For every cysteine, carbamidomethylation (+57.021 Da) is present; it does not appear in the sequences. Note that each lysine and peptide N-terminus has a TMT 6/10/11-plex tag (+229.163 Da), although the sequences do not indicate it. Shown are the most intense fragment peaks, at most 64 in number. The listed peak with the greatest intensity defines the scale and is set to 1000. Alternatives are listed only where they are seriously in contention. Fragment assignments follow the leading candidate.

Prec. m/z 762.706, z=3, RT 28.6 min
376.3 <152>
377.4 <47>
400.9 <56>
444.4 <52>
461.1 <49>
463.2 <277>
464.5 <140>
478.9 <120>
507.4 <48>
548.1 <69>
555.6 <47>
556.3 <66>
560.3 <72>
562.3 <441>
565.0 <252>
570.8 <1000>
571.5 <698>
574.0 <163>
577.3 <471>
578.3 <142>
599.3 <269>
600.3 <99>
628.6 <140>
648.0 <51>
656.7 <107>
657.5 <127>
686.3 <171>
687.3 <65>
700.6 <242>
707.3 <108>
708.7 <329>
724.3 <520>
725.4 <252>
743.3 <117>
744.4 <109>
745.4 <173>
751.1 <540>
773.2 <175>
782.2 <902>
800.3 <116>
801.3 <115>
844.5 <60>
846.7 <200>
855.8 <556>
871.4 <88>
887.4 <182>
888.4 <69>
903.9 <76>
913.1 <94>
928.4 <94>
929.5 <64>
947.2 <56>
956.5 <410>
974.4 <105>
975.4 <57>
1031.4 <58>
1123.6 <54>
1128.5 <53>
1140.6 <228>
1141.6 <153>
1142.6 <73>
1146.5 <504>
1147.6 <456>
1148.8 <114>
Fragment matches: y1 376.3, y2 463.2, y3 577.3, y4 724.3, y5 871.4, y6 928.4, y8 1140.6, y8(2+) 570.8, y10(2+) 656.7, y11(2+) 700.6, y15(2+) 844.5, b5 599.3, b6 686.3, b7 743.3, b8 800.3, b9 887.4, b10 974.4, b11 1031.4, b12 1146.5, b12(2+) 574.0, b15(2+) 708.7, b16(2+) 782.2, b17(2+) 855.8, y3-17 560.3, y4-17 707.3, b10-18(2+) 478.9, b12-18 1128.5, b12-18(2+) 565.0, y1 isotope 377.4, y3 isotope 578.3, b5 isotope 600.3, b6 isotope 687.3, y4 isotope 725.4, b9 isotope 888.4, y6 isotope 929.5, b10 isotope 975.4, y8 isotope 1141.6, b12 isotope 1147.6
Possible identities:
1. SGPGASGGSSGDPDGFFNSK: 99%
Modifications: only the fixed ones
Chemical formula: C92[13C]8H150N24[15N]2O35
Calculated monoisotopic mass: 2285.0966 Da
Bond coverage: 14 of 19
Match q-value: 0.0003

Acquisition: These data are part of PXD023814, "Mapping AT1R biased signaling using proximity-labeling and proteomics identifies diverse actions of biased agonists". Sample species: Homo sapiens. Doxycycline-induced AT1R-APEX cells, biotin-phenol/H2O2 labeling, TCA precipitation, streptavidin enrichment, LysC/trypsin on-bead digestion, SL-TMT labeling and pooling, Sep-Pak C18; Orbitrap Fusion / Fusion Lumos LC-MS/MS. The sample: material: cells (streptavidin-enriched proximity-labeled proteins); genotype: doxycycline-inducible AT1R-APEX overexpression; extract: biotin-streptavidin enrichment; method: TMT multiplexed labeling, Orbitrap. Proteolytic enzyme: trypsin. Fragmentation: CID. Expect fragment mass errors of up to 0.5 m/z.